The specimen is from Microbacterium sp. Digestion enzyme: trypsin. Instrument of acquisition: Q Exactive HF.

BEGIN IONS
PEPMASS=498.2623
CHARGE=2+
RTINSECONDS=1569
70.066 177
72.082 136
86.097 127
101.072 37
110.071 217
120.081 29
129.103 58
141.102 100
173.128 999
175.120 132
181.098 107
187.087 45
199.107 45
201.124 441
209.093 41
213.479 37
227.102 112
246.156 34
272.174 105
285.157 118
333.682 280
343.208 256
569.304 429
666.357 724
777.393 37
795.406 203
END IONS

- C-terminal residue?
  R = arginine.

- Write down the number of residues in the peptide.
  Number of residues: 9.

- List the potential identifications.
  TVEPPEPAR
Conf.: near certain, 99%

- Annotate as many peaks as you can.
  - a2, 173.128
- y6, 666.357
- b2, 201.124
- y5, 569.304
- y6++, 333.682
- y3, 343.208
- y7, 795.406
- imm(P), 70.066
- imm(V), 72.082
- y1, 175.120
- y5++, 285.157
- int EP, 227.102
- int EP-CO, 199.107
- int EP-H2O, 209.093
- y7-H2O, 777.393
- y2, 246.156

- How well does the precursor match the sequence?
  Theoretical m/z 498.2615; mass error +1.7 ppm.